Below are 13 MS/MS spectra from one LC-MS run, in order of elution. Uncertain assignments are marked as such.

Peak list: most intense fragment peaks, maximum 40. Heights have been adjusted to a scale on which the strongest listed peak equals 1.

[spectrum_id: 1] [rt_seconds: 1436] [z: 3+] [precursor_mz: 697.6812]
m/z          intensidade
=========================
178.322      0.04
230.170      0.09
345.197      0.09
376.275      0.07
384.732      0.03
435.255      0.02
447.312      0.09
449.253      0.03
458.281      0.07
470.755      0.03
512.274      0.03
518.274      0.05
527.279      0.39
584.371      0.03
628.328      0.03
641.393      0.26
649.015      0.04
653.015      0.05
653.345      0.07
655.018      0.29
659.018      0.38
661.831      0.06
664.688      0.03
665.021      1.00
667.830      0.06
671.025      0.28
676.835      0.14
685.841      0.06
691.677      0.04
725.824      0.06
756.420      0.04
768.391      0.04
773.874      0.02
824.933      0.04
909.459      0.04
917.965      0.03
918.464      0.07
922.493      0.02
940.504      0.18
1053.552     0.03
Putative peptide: (+229.16)-DIPGRESS(+79.97)PSN(+0.98)GHAK(+229.16) (prob. 90%)
Molecular formula: C79[13C]8H142N23[15N]2O32P; Share of listed intensity explained: 63%; Cleavages seen: 10 of 14; Protein match: Endonuclease/exonuclease/phosphatase family domain-containing protein 1 (Eepd1, Q3TGW2); Observed mass: 2090.022 Da
Labelled peaks: 376.275 y1, 447.312 y2, 584.371 y3, 641.393 y4, 756.420 y5, 940.504 y7, 470.755 y7 2+, 345.197 b1, 458.281 b2, 384.732 b5 2+, 449.253 b6 2+, 725.824 b11 2+, 922.493 y7-H2O, 768.391 y13-H3PO4 2+, 824.933 y14-H3PO4 2+, 1053.552 b8-H3PO4, 527.279 b8-H3PO4 2+, 676.835 b11-H3PO4 2+, 773.874 b13-H3PO4 2+, 665.021 precursor-H3PO4 3+, 691.677 precursor-H2O 3+, 230.170 intact tag

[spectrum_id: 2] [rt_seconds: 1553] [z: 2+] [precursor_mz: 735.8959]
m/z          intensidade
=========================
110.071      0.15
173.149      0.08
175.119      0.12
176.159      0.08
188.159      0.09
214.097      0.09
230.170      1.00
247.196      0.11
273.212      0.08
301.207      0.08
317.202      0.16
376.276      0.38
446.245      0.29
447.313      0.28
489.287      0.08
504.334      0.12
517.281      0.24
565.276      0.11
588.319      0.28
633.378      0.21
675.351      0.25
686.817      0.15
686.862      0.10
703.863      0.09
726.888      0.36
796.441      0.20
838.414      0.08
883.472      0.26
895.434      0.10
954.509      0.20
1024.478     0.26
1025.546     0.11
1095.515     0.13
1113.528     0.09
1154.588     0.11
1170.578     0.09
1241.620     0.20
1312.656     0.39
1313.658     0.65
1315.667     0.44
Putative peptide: (+229.16)-SQ(+0.98)AASYGEAK(+229.16) (prob. 99%)
Molecular formula: C58[13C]8H105N13[15N]2O22; Share of listed intensity explained: 60%; Cleavages seen: 9 of 9; Protein match: Myomesin 2 (Myom2, Q14BI5); Observed mass: 1469.777 Da
Labelled peaks: 376.276 y1, 447.313 y2, 633.378 y4, 796.441 y5, 883.472 y6, 954.509 y7, 1025.546 y8, 1154.588 y9, 317.202 b1, 446.245 b2, 517.281 b3, 588.319 b4, 675.351 b5, 838.414 b6, 895.434 b7, 1024.478 b8, 1095.515 b9, 489.287 a3, 726.888 precursor-H2O 2+, 230.170 intact tag

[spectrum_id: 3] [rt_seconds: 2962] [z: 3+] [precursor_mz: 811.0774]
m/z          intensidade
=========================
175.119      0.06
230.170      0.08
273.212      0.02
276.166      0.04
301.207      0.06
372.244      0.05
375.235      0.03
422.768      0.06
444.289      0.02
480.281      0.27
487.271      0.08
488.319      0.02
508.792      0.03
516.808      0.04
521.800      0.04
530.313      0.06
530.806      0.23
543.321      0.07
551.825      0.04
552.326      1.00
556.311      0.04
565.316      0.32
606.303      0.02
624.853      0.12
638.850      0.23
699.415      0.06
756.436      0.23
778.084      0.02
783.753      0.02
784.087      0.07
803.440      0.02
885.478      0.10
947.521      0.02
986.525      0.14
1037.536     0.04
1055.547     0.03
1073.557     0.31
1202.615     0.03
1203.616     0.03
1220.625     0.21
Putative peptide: (+229.16)-AADK(+229.16)DTC(+45.99)FSTEGPNLVTR selected as M+2 (prob. 99%)
Molecular formula: C97[13C]8H171N25[15N]2O34S2; Share of listed intensity explained: 50%; Cleavages seen: 16 of 17; Protein match: Albumin (Alb, P07724); Observed mass: 2430.210 Da (M+2 peak)
Labelled peaks: 175.119 y1, 276.166 y2, 375.235 y3, 488.319 y4, 699.415 y6, 756.436 y7, 885.478 y8, 986.525 y9, 1073.557 y10, 1220.625 y11, 301.207 b1, 372.244 b2, 487.271 b3, 422.768 b4 2+, 480.281 b5 2+, 530.806 b6 2+, 1055.547 y10-H2O, 1202.615 y11-H2O, 521.800 b6-H2O 2+, 273.212 a1, 230.170 intact tag, 1203.616 y11-H2O M+1

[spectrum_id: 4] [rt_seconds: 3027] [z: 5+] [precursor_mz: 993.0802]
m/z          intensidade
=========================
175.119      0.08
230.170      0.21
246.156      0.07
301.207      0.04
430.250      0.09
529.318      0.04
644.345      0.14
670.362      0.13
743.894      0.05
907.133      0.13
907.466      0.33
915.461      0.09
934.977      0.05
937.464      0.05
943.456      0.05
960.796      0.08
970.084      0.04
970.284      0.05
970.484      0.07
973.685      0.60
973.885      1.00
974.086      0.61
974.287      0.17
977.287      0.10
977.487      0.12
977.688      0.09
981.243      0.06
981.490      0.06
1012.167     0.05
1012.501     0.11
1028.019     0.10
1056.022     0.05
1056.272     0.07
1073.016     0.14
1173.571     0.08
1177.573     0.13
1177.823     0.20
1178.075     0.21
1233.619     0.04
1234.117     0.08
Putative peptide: (+229.16)-AEVDT(+79.97)ESGEK(+229.16)VEDQGEPRPSLDAGSAIEANK(+229.16)QSEYTQAR selected as M+2 (prob. 40%); alternatively (+229.16)-AEVDTES(+79.97)GEK(+229.16)VEDQGEPRPSLDAGSAIEANK(+229.16)QSEYTQAR selected as M+2 (prob. 35%); alternatively (+229.16)-AEVDTESGEK(+229.16)VEDQGEPRPS(+79.97)LDAGSAIEAN(+0.98)K(+229.16)QSEYTQAR selected as M+1 (prob. 5%)
Observed mass: 4960.365 Da (M+2 peak)
Labelled peaks, taking the likeliest candidate: 175.119 y1, 246.156 y2, 670.362 y9 2+, 301.207 b1, 430.250 b2, 529.318 b3, 644.345 b4, 943.456 b7-H3PO4, 743.894 b10-H3PO4 2+, 915.461 b13-H3PO4 2+, 230.170 intact tag

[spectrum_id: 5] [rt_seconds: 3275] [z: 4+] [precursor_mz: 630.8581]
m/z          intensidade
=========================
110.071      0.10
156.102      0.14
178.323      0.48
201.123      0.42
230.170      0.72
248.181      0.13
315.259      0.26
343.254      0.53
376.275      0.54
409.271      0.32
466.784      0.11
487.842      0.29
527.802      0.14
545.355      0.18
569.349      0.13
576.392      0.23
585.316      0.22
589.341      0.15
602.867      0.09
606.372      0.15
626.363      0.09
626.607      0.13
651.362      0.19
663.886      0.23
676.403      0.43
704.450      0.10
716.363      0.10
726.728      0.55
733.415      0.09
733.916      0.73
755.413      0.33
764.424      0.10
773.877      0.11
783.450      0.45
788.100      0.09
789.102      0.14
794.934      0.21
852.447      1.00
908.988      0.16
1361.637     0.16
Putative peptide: (+229.16)-IPEGEK(+229.16)VDFDDIQK(+72.02)K(+229.16) (prob. 75%)
Observed mass: 2519.403 Da
Labelled peaks: 376.275 y1, 576.392 y2, 704.450 y3, 409.271 y4 2+, 466.784 y5 2+, 589.341 y10 3+, 651.362 y12 3+, 726.728 y14 3+, 343.254 b1, 569.349 b3, 755.413 b5, 606.372 b7 2+, 663.886 b8 2+, 794.934 b10 2+, 852.447 b11 2+, 908.988 b12 2+, 315.259 a1, 626.607 precursor-NH3 4+, 230.170 intact tag

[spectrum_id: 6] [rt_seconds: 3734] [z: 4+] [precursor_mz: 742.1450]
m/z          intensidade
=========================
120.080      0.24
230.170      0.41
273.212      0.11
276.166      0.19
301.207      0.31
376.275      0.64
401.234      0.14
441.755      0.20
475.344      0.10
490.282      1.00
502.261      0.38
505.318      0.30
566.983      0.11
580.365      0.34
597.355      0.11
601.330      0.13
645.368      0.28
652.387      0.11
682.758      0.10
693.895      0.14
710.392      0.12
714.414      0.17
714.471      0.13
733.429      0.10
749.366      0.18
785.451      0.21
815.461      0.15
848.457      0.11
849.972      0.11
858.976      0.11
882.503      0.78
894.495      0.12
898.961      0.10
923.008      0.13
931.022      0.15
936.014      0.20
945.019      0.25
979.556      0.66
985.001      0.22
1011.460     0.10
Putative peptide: (+229.16)-APLS(+79.97)PSLN(+0.98)SRPSPISATPPALVPETR (prob. 90%)
Molecular formula: C125[13C]4H215N33[15N]O43P; Share of listed intensity explained: 63%; Cleavages seen: 8 of 25; Protein match: F-box only protein 42 (Fbxo42, Q6PDJ6); Observed mass: 2964.551 Da
Labelled peaks: 276.166 y2, 502.261 y4, 601.330 y5, 714.414 y6, 785.451 y7, 882.503 y8, 441.755 y8 2+, 979.556 y9, 490.282 y9 2+, 301.207 b1, 580.365 b4-H3PO4, 710.392 b12-H3PO4 2+, 815.461 b14-H3PO4 2+, 858.976 b15-H3PO4 2+, 898.961 b15-H2O 2+, 894.495 b16-H3PO4 2+, 945.019 b17-H3PO4 2+, 985.001 b17-H2O 2+, 273.212 a1, 230.170 intact tag

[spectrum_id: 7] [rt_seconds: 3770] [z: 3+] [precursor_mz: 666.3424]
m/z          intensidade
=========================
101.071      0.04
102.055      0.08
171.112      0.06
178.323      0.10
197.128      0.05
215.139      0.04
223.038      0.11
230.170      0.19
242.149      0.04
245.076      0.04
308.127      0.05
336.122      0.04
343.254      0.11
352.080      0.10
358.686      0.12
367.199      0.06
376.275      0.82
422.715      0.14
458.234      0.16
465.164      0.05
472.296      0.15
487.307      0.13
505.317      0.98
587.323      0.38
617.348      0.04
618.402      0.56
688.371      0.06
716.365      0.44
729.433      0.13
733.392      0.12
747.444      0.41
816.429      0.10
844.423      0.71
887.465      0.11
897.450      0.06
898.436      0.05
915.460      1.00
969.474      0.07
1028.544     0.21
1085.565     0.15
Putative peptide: (+229.16)-IEDEQALGS(+79.97)QLQK(+229.16) (prob. 99%)
Molecular formula: C77[13C]8H144N19[15N]2O31P; Share of listed intensity explained: 60%; Cleavages seen: 9 of 12; Protein match: Myosin-7 (Myh7, Q91Z83); Observed mass: 1996.005 Da
Labelled peaks: 376.275 y1, 343.254 b1, 472.296 b2, 587.323 b3, 716.365 b4, 844.423 b5, 915.460 b6, 1028.544 b7, 1085.565 b8, 487.307 y2-NH3, 897.450 b6-H2O, 898.436 b6-NH3, 688.371 a4, 816.429 a5, 887.465 a6, 171.112 LG internal, 242.149 QL internal, 245.076 ED internal, 101.071 immonium Q, 102.055 immonium E, 230.170 intact tag

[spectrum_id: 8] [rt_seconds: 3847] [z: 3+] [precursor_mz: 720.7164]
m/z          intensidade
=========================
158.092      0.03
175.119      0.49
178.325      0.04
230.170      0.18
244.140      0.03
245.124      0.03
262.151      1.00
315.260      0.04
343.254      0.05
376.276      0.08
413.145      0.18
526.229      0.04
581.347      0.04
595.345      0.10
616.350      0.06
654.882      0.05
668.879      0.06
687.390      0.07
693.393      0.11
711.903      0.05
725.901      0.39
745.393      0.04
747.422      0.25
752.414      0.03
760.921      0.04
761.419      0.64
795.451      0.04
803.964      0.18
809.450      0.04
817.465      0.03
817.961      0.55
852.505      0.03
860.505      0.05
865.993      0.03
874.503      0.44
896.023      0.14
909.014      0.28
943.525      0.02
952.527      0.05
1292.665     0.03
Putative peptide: (+229.16)-LGTDESK(+229.16)FNAILC(+45.99)SR selected as M+2 (prob. 99%)
Molecular formula: C87[13C]8H158N22[15N]2O28S2; Share of listed intensity explained: 70%; Cleavages seen: 11 of 14; Protein match: Annexin A11 (Anxa11, P97384); Observed mass: 2159.127 Da (M+2 peak)
Labelled peaks: 175.119 y1, 262.151 y2, 343.254 b1, 616.350 b4, 745.393 b5, 595.345 b7 2+, 668.879 b8 2+, 725.901 b9 2+, 761.419 b10 2+, 817.961 b11 2+, 874.503 b12 2+, 158.092 y1-NH3, 244.140 y2-H2O, 245.124 y2-NH3, 752.414 b10-H2O 2+, 809.450 b11-NH3 2+, 865.993 b12-NH3 2+, 315.260 a1, 230.170 intact tag

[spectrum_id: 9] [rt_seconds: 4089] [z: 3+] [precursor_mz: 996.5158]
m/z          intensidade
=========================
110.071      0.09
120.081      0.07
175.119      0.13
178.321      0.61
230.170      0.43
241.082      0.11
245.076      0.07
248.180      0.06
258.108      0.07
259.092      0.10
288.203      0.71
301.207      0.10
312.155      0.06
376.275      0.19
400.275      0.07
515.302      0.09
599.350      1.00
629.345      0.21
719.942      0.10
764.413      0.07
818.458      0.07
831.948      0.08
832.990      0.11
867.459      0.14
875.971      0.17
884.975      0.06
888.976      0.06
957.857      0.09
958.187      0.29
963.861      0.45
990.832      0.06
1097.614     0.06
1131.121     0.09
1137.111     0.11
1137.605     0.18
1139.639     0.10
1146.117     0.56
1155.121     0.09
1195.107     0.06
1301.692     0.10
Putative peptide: (+229.16)-AVN(+0.98)NAGISRPS(+79.97)RISDAVAALDPVDLR (prob. 75%); alternatively (+229.16)-AVNN(+0.98)AGISRPS(+79.97)RISDAVAALDPVDLR (prob. 10%)
Protein match: Myomesin 2 (Myom2, Q14BI5); Observed mass: 2986.526 Da
Labelled peaks, taking the likeliest candidate: 175.119 y1, 288.203 y2, 599.350 y5, 1139.639 y11, 301.207 b1, 400.275 b2, 515.302 b3, 629.345 b4, 1195.107 b21 2+, 888.976 y17-H3PO4 2+, 1131.121 y22-H3PO4 2+, 818.458 b14-H3PO4 2+, 875.971 b15-H3PO4 2+, 1146.117 b21-H3PO4 2+, 1301.692 b24-H3PO4 2+, 963.861 precursor-H3PO4 3+, 312.155 DPV internal, 230.170 intact tag

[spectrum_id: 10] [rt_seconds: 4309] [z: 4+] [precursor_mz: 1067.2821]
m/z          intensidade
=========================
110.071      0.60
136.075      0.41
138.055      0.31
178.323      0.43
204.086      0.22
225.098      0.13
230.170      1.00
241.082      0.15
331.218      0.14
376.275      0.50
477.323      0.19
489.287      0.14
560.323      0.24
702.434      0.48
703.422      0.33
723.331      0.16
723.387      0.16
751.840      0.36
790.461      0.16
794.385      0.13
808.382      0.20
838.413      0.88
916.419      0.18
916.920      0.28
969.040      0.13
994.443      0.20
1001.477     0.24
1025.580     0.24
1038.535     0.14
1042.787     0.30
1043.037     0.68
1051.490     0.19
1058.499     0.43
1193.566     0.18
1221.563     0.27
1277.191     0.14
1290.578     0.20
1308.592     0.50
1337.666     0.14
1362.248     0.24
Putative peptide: (+229.16)-TASAYDYGYSHGLTDSSLLLEDYSSK(+229.16)LS(+79.97)PQTK(+229.16) selected as M+1 (prob. 25%); alternatively (+229.16)-TASAYDYGYSHGLTDSS(+79.97)LLLEDYSSK(+229.16)LSPQTK(+229.16) selected as M+1 (prob. 20%); alternatively (+229.16)-TASAYDYGYSHGLTDSSLLLEDYSSK(+229.16)LS(+79.97)PQ(+0.98)TK(+229.16) (prob. 20%); alternatively (+229.16)-TASAYDYGYSHGLTDS(+79.97)SLLLEDYSSK(+229.16)LSPQTK(+229.16) selected as M+1 (prob. 10%)
Observed mass: 4265.099 Da (M+1 peak)
Labelled peaks, taking the likeliest candidate: 376.275 y1, 477.323 y2, 702.434 y4, 331.218 b1, 489.287 b3, 560.323 b4, 723.387 b5, 838.413 b6, 1001.477 b7, 1058.499 b8, 1221.563 b9, 1308.592 b10, 723.331 b11 2+, 751.840 b12 2+, 808.382 b13 2+, 916.419 b15 2+, 1290.578 b10-H2O, 994.443 b17-H2O 2+, 1193.566 a9, 225.098 SH internal, 110.071 immonium H, 136.075 immonium Y, 230.170 intact tag, 916.920 b15 2+ M+1

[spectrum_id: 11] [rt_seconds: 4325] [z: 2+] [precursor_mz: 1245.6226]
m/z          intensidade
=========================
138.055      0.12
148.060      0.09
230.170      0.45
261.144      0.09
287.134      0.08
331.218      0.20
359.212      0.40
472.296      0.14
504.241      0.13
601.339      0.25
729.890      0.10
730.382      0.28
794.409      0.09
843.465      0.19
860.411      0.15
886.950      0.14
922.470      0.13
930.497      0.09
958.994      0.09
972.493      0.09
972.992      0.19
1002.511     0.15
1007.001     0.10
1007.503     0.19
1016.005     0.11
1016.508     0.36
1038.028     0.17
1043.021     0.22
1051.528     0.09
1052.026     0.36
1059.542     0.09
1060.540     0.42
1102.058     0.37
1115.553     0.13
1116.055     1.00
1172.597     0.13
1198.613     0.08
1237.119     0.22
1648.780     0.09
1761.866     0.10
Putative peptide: (+229.16)-ELEEISERLEEAGGATSAQIE (prob. 99%)
Molecular formula: C101[13C]4H173N26[15N]O42; Share of listed intensity explained: 45%; Cleavages seen: 12 of 20; Observed mass: 2489.231 Da; Peptide ends: one end was not made by the enzyme
Labelled peaks: 148.060 y1, 261.144 y2, 359.212 b1, 472.296 b2, 601.339 b3, 730.382 b4, 843.465 b5, 930.497 b6, 1059.542 b7, 972.493 b16 2+, 1016.005 b17 2+, 1051.528 b18 2+, 1115.553 b19 2+, 1198.613 b8-NH3, 1007.001 b17-H2O 2+, 331.218 a1, 1237.119 precursor-NH3 2+, 287.134 SAQ internal, 230.170 intact tag, 972.992 b16 2+ M+1, 1007.503 b17-H2O 2+ M+1

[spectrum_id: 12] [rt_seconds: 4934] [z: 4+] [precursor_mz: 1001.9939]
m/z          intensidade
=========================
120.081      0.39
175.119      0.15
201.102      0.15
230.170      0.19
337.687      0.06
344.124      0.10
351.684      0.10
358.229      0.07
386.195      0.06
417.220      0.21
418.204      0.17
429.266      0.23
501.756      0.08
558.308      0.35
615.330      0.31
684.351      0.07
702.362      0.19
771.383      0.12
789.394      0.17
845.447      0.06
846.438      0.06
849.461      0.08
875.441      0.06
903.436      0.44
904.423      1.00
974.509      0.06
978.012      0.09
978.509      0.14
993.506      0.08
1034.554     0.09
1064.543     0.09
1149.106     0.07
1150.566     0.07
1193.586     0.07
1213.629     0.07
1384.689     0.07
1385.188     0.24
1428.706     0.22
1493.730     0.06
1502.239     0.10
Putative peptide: (+229.16)-AEGSS(+79.97)NVFSMFDQTQIQEFK(+229.16)EAFTVIDQNR (prob. 20%); alternatively (+229.16)-AEGS(+79.97)SNVFSMFDQTQIQEFK(+229.16)EAFTVIDQNR (prob. 15%); alternatively (+229.16)-AEGSSNVFS(+79.97)MFDQTQIQEFK(+229.16)EAFTVIDQNR (prob. 10%)
The site of the modification is ambiguous.
Observed mass: 4003.946 Da
Labelled peaks, taking the likeliest candidate: 175.119 y1, 417.220 y3, 845.447 y7, 974.509 y8-H2O, 120.081 immonium F, 230.170 intact tag

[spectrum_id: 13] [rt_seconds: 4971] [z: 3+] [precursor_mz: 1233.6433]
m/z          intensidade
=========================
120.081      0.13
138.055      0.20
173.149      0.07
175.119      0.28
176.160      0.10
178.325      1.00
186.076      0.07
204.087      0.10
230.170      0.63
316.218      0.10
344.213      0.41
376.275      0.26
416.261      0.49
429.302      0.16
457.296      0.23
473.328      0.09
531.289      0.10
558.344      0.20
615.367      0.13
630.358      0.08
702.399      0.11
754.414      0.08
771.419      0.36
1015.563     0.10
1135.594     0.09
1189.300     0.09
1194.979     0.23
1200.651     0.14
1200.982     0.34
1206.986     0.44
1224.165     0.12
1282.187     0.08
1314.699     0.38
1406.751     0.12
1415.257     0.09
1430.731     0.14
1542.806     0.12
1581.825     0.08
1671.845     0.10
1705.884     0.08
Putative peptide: (+229.16)-NITGSS(+79.97)PVADFSAIK(+229.16)ELDTLNNEIVDLQR selected as M+1 (prob. 98%)
Molecular formula: C152[13C]8H264N39[15N]2O56P; Share of listed intensity explained: 59%; Cleavages seen: 14 of 28; Protein match: Epidermal growth factor receptor substrate 15 (Eps15, P42567); Observed mass: 3697.908 Da (M+1 peak)
Labelled peaks: 175.119 y1, 416.261 y3, 531.289 y4, 630.358 y5, 1314.699 y11, 1542.806 y13, 1671.845 y14, 1224.165 y19 2+, 1415.257 y23 2+, 344.213 b1, 457.296 b2, 558.344 b3, 615.367 b4, 702.399 b5, 1406.751 y23-NH3 2+, 771.419 b6-H3PO4, 316.218 a1, 429.302 a2, 1200.651 precursor-H3PO4 3+, 120.081 immonium F, 230.170 intact tag, 1200.982 precursor-H3PO4 3+ M+1

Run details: Sampled organism(s): Mus musculus. Experimental condition: strain: C57BL/6J; material: quadriceps muscle; extract: TiO2 phosphopeptide enrichment (acetyl-lysine flow-through); sex: female; mixed groups: young, aged, aged + Corylin, pooled reference. Proteolysis: trypsin. These spectra were measured on Orbitrap Fusion Lumos.